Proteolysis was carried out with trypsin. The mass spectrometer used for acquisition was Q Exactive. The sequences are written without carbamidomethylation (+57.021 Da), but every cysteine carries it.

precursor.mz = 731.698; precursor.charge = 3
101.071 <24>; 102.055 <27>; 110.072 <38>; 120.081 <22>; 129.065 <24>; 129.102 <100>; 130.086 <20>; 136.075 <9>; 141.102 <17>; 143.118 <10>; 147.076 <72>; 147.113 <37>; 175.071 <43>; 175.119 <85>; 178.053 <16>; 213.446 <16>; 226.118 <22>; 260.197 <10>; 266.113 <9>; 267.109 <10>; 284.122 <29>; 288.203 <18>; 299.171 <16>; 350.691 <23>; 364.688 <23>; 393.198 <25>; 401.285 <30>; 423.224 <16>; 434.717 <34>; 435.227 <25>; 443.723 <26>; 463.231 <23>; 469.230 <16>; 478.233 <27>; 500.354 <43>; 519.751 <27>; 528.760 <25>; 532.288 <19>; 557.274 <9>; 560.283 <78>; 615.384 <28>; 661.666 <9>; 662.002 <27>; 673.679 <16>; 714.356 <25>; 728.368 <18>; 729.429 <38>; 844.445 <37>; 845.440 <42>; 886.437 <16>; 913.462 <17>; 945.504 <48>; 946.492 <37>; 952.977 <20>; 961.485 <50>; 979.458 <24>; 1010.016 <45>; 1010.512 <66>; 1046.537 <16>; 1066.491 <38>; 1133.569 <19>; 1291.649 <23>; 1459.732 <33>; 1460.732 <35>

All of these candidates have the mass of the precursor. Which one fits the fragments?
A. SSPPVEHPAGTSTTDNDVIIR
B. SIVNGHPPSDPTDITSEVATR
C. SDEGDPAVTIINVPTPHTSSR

Option A. b and y ions that find a matching peak: 15 for A, 1 for B and 2 for C.

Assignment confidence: very high, 99%
Interpreted peaks: 175.119 is y1, 288.203 is y2, 401.285 is y3, 500.354 is y4, 615.384 is y5, 729.429 is y6, 844.445 is y7, 945.504 is y8, 1046.537 is y9, 1133.569 is y10, 1291.649 is y12, 1459.732 is y14, 961.485 is y18++, 1010.016 is y19++, 673.679 is y19+++, 175.071 is b2, 952.977 is y18-NH3++, 147.076 is a2, 226.118 is int. PAG, 423.224 is int. PPVE, 463.231 is int. PVEH, 560.283 is int. PPVEH, 102.055 is immonium E, 110.072 is immonium H, 1010.512 is y19++ iso1, 1460.732 is y14 iso1